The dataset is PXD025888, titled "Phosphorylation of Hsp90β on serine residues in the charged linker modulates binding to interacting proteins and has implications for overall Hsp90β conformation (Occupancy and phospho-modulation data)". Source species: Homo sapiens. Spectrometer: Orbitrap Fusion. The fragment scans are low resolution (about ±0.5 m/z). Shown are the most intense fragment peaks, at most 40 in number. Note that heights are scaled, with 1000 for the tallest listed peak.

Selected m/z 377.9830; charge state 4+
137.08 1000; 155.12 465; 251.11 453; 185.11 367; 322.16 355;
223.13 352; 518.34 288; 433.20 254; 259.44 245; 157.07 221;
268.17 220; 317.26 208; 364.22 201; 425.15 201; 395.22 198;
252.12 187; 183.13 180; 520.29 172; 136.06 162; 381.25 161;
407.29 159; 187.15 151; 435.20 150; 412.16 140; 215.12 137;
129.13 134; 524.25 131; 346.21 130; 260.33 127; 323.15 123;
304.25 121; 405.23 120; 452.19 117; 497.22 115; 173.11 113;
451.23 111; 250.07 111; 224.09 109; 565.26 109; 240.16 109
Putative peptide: LK[Label:13C(6)15N(2)]GSGNLEAIHIIK[Label:13C(6)15N(2)] - secure, 99%
Elemental formula: C55[13C]12H117N15[15N]4O19
Mass error: -1.9 ppm
Backbone bonds with an ion: 6 of 13
Source protein: T-complex protein 1 subunit beta (CCT2, P78371)
Residues: 190-203
Taxon: Homo sapiens
Order not shown by the fragments: L1-G5, L7-I10
Fragment ions: 155.12 y1 | 268.17 y2 | 381.25 y3 | 518.34 y4 | 451.23 b5 | 565.26 b6 | 137.08 y1-H2O | 433.20 b5-H2O | 250.07 b2 or y2-H2O